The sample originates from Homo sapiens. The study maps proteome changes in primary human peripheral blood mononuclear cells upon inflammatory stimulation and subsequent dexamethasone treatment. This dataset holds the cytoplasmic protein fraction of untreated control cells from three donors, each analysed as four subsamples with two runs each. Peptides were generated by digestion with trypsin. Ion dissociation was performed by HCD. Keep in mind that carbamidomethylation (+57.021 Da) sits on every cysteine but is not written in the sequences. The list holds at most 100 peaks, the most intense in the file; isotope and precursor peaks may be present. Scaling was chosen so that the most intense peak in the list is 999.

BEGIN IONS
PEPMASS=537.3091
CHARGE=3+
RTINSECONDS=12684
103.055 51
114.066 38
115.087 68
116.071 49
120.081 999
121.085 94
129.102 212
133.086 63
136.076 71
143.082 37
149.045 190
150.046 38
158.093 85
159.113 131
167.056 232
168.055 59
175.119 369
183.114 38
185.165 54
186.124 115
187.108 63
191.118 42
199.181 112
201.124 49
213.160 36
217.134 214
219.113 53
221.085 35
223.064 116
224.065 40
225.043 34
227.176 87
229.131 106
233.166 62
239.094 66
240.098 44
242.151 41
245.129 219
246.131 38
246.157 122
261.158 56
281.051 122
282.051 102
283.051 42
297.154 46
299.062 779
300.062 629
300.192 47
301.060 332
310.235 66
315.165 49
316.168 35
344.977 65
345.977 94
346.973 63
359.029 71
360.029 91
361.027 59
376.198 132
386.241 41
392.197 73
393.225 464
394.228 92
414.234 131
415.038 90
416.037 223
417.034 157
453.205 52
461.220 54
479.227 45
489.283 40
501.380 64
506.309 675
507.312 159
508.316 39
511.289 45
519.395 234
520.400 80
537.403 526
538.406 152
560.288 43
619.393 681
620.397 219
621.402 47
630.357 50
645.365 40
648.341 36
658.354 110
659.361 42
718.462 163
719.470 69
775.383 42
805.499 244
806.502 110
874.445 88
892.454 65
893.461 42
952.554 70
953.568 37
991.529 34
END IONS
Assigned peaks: 120.081 (F immonium), 121.085 (F immonium iso1), 158.093 (y1-17), 159.113 (internal-SV-28), 175.119 (y1), 185.165 (internal-VL-28), 186.124 (b2), 187.108 (internal-SV), 191.118 (internal-FA-28), 199.181 (internal-LL-28), 213.160 (internal-VL), 217.134 (internal-PF-28), 219.113 (internal-FA), 227.176 (internal-LL), 229.131 (y2-17), 233.166 (internal-LF-28), 245.129 (internal-PF), 246.131 (internal-PF iso1), 246.157 (y2), 261.158 (internal-LF), 297.154 (b3-18), 300.192 (internal-SVL), 315.165 (b3), 376.198 (y3-17), 386.241 (a4), 392.197 (internal-PFF), 393.225 (y3), 394.228 (y3 iso1), 414.234 (b4), 479.227 (internal-PFFS), 489.283 (y4-17), 506.309 (y4), 507.312 (y4 iso1), 508.316 (y4 iso2), 511.289 (b5), 619.393 (y5), 620.397 (y5 iso1), 621.402 (y5 iso2), 630.357 (a6), 658.354 (b6), 659.361 (b6 iso1), 718.462 (y6), 719.470 (y6 iso1), 805.499 (y7), 806.502 (y7 iso1), 874.445 (b8-18), 892.454 (b8), 893.461 (b8 iso1), 952.554 (y8), 991.529 (b9)
Candidate: GKEVPFFSVLLFAR - firm
Monoisotopic mass: 1608.9028 Da
Explained intensity: 55%
Bonds covered: 12 of 13
Protein's organism: Homo sapiens
Order taken from the database: G1-K2